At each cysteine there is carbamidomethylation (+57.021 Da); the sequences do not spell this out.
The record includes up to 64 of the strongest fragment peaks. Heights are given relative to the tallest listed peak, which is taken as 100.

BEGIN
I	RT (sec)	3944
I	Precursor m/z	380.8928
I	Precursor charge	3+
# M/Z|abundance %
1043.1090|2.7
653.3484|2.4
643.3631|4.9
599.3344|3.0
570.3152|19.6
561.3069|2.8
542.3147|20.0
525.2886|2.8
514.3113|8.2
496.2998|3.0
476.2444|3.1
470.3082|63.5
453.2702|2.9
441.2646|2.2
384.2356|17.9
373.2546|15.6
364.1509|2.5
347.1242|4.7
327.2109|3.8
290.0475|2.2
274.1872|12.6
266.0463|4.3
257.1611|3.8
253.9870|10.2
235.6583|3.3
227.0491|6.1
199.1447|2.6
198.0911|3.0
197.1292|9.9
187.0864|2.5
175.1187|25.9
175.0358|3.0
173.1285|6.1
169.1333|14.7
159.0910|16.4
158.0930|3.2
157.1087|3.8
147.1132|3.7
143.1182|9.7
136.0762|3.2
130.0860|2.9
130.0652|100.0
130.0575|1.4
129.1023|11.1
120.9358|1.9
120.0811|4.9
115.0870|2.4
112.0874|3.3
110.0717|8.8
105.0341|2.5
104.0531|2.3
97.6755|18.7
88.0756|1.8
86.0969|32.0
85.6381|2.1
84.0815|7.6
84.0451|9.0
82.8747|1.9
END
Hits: {"RVAGWTPVVR": "almost certain, 99%"}
Modified residues: none; Molecular formula: C52H85N17O12; Calculated monoisotopic mass: 1139.6564 Da; Cleavages seen: 7 of 9; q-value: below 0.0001; Protein: GTP-binding protein-like protein (LtaPh_2602600, A0A640KJ98); Measured neutral mass: 1139.657 Da
What each peak is: 112.09 = immonium R-NH3 | 120.08 = b2-NH3^2 | 157.11 = y1-H2O | 158.09 = y1-NH3 | 159.09 = immonium W | 175.12 = y1 | 235.66 = y4^2 | 257.16 = y2-NH3 | 274.19 = y2 | 327.21 = b3 | 373.25 = y3 | 384.24 = b4 | 470.31 = y4 | 570.32 = b5 | 653.35 = b6-H2O

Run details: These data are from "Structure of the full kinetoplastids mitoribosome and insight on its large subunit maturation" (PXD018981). Organisms in this study: Leishmania tarentolae and Trypanosoma cruzi cruzi. For digestion, trypsin was used. Measured on Q Exactive (HCD).